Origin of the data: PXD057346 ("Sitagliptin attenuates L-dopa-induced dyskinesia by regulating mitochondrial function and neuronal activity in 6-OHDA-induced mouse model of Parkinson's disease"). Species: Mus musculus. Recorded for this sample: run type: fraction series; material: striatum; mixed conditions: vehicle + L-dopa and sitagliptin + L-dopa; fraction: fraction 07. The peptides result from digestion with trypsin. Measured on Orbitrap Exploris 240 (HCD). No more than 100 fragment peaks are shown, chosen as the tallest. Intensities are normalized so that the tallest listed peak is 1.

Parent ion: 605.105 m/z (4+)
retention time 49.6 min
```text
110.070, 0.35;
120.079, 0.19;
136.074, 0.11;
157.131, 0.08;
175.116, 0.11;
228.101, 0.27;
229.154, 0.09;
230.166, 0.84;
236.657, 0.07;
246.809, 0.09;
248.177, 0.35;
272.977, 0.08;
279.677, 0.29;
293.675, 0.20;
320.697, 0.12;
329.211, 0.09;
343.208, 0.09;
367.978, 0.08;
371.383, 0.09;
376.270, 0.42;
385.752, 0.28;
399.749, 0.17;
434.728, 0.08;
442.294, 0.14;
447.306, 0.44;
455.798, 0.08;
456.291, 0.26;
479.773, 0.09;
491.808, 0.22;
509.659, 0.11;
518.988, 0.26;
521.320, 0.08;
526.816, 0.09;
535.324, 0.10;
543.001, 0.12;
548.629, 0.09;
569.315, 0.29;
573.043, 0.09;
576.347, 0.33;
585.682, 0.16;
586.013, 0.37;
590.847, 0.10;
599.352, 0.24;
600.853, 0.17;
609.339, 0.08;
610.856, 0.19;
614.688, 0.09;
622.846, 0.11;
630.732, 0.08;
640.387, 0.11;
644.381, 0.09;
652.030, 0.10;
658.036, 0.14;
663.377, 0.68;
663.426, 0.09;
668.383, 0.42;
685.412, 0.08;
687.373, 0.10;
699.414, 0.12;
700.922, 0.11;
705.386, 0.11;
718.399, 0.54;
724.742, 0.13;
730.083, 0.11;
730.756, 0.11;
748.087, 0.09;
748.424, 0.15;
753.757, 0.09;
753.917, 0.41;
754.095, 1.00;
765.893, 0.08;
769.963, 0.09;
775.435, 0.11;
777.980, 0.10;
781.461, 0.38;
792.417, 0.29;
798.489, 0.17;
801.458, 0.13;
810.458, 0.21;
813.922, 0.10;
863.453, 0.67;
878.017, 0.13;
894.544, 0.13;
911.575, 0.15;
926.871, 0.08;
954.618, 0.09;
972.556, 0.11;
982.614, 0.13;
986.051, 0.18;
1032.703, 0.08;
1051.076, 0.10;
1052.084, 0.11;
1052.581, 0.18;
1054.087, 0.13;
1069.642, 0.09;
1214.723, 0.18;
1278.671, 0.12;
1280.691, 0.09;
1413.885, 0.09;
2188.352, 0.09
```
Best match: [TMT6plex]-AREVLLASQK[TMT6plex]AESEAK[TMT6plex] (prob. 0.99)
Formula: C97[13C]12H188N25[15N]3O32
Calculated mass: 2416.4258 Da
Bond coverage: 14 of 15
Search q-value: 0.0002
Protein: Small ribosomal subunit protein bS16m (Mrps16, Q9CPX7)
Location: 115-130
Taxon: Mus musculus
Order not fixed by the main ion series: A1-R2
Fragment annotation:
ion	m/z
b2(2+)	229.154
whole tag	230.166
b3(2+)	293.675
b4(2+)	343.208
y1	376.270
b5(2+)	399.749
y2	447.306
b6(2+)	456.291
b7(2+)	491.808
b10(3+)	518.988
b8-17(2+)	526.816
b8(2+)	535.324
b3-17	569.315
y3	576.347
b12(3+)	585.682
b9(2+)	599.352
prec-17(4+)	600.853
y7(2+)	610.856
b13(3+)	614.688
int ASQK[TMT6plex]	644.381
y4	663.377
b4-17	668.383
b4	685.412
y9(2+)	718.399
y10(2+)	753.917
b10(2+)	777.980
b5-17	781.461
y5	792.417
b5	798.489
y11-18(2+)	801.458
y11(2+)	810.458
y6	863.453
b12(2+)	878.017
b6-17	894.544
b6	911.575
a7	954.618
b7	982.614
b14(2+)	986.051
b8	1069.642